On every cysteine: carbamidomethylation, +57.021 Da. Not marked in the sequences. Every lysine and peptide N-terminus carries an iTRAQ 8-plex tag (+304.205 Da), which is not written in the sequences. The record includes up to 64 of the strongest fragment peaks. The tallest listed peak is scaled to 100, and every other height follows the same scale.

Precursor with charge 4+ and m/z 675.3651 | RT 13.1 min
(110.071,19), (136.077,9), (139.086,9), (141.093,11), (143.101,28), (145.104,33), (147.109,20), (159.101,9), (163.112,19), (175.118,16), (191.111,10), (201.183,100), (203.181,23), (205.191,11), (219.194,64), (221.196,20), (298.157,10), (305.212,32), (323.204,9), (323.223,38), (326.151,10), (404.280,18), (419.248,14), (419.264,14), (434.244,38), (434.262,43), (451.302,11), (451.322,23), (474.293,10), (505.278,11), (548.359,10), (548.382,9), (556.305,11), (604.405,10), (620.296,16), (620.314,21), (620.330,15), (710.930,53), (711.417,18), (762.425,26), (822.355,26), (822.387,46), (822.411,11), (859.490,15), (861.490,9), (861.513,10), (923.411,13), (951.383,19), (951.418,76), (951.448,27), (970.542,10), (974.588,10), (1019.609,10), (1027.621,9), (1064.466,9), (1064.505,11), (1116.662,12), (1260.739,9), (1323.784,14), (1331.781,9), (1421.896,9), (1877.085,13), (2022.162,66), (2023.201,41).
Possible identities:
1. EADSDELVDPPKVEDK, 0.99
Modified residues: only the fixed ones; Chemical formula: C96[13C]21H192N27[15N]3O41; Error: -6.1 ppm; Intensity explained: 25%; Bonds covered: 8 of 15; Taxon: Arachis hypogaea; Measured neutral mass: 2697.431 Da; Cleavage: one end was not made by the enzyme
Annotation:
305.21: tag ion
434.26: b1+
451.32: y1+
474.29: y7+++
620.31: b3+
710.93: y7++
822.39: b5+
951.42: b6+
1064.51: b7+
1323.78: y6+
1877.09: y11+

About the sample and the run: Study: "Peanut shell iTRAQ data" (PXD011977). Organism: Arachis hypogaea. Sample details: run type: fraction series; material: shell; extract: high-pH reversed-phase peptide fraction; itraq channels: mixed treatment conditions. The proteins underwent trypsin digestion. The mass spectrometer used for acquisition was TripleTOF 5600.